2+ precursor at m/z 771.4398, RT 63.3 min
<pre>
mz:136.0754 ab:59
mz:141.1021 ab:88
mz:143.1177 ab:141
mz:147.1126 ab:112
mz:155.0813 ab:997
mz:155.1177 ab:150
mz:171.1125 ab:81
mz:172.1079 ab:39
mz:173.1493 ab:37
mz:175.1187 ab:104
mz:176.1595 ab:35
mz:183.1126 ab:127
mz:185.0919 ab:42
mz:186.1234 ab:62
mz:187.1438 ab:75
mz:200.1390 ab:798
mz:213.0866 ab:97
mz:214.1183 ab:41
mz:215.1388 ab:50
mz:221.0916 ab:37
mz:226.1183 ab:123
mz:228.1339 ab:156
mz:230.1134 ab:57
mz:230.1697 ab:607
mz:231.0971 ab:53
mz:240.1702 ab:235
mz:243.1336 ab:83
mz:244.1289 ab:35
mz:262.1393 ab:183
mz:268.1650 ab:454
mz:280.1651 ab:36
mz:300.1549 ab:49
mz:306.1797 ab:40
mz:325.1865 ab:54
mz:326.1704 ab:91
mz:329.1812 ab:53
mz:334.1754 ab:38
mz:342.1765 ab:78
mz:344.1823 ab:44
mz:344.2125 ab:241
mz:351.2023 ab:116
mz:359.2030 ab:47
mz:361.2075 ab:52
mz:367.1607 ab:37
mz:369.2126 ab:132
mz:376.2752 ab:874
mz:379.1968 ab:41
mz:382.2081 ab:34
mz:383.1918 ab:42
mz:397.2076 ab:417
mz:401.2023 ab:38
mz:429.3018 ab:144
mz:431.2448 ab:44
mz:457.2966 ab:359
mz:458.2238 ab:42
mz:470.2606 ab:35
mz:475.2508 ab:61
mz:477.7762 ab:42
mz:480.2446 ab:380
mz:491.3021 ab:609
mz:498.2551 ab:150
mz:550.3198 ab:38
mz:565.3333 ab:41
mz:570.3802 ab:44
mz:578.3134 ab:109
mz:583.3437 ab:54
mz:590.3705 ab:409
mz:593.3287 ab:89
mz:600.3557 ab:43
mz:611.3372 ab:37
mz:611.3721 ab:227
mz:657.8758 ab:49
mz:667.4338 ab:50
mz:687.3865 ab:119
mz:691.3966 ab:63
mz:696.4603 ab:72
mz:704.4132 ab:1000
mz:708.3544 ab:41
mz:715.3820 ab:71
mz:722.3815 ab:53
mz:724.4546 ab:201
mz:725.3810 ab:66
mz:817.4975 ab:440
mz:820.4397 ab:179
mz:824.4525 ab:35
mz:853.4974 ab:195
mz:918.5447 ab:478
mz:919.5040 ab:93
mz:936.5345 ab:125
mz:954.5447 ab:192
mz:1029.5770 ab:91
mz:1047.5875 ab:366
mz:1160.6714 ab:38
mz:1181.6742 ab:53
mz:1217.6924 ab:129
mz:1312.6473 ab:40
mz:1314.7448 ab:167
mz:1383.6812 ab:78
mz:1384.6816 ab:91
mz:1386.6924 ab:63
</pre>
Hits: {"NIPGIETINVDK(tmt)": "secure"}
Modified residues: a TMT 6/10/11-plex tag on K12; Molecular formula: C65[13C]4H117N16[15N]O22; Share of listed intensity explained: 52%; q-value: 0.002; Source protein: Large ribosomal subunit protein uL4 (RpL4, P09180); Protein's organism: Drosophila melanogaster; Residues the ladder does not order: N1-I2
Ion assignments: y_1 at 376.2752, y_2 at 491.3021, y_3 at 590.3705, y_4 at 704.4132, y_5 at 817.4975, y_6 at 918.5447, y_7 at 1047.5875, y_8 at 1160.6714, y_9 at 1217.6924, y_10 at 1314.7448, y_10++ at 657.8758, b_2 at 228.1339, b_3 at 325.1865, b_4 at 382.2081, b_7 at 725.3810, y_4-NH3 at 687.3865, y_7-H2O at 1029.5770, b_7-NH3 at 708.3544, a_2 at 200.1390, internal IPG at 268.1650, internal GIE at 300.1549, internal IET-H2O at 326.1704, internal TIN at 329.1812, internal IET at 344.1823, internal PGIE at 397.2076, internal GIET at 401.2023, internal ETIN at 458.2238, internal PGIET at 498.2551, internal PGIETI at 611.3372, tag ion at 230.1697

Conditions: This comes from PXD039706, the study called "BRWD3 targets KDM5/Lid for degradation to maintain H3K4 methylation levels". Organism(s): Drosophila melanogaster. Recorded for this sample: material: embryos; time: 18-24 h after egg laying; extract: anti-HA immunoprecipitation; mixed conditions: BRWD3-HA IP and Oregon-R control IP, 3 replicates each. Digest: trypsin. MS2 spectra: HCD, acquired on Orbitrap Fusion.